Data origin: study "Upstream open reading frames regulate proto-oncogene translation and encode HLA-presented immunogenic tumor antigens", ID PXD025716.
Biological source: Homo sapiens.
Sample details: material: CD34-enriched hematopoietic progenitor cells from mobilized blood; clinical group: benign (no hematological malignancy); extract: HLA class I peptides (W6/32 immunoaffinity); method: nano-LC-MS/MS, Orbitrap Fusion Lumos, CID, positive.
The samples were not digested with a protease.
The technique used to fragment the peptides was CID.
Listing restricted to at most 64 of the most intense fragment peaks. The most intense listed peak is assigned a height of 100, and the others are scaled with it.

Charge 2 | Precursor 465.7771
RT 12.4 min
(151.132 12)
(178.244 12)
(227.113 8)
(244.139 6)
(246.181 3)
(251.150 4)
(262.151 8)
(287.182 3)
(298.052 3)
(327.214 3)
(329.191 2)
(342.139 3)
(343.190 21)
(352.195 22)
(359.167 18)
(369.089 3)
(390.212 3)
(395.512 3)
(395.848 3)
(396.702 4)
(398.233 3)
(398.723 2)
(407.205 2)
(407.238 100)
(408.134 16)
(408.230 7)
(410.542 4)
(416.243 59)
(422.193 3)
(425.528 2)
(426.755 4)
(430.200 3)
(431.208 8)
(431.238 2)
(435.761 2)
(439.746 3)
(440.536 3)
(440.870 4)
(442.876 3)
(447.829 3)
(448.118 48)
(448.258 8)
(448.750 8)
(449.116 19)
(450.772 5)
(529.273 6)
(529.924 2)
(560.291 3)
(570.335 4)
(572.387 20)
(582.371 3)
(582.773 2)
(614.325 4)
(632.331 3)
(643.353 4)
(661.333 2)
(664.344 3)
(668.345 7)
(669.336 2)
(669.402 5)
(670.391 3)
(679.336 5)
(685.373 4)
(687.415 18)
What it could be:
1) SRDVARKV, probability 99%
Elemental formula: C38H71N15O12 | Calculated monoisotopic mass: 929.5407 Da | Precursor mass error: -1.1 ppm | Intensity explained: 41% | Bonds covered: 5 of 7 | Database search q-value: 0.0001 | Protein: Oxysterol-binding protein 1 (OSBP, P22059) | Species: Homo sapiens | Neutral mass: 929.540 Da
Fragment ions: 246.181 [y(2)], 572.387 [y(5)], 687.415 [y(6)], 244.139 [b(2)], 359.167 [b(3)], 529.273 [b(5)], 685.373 [b(6)], 343.190 [b(6)(2+)], 407.238 [b(7)(2+)], 669.402 [y(6)-18], 670.391 [y(6)-17], 227.113 [b(2)-17], 342.139 [b(3)-17], 668.345 [b(6)-17], 398.233 [b(7)-18(2+)], 398.723 [b(7)-17(2+)], 327.214 [int(VAR)]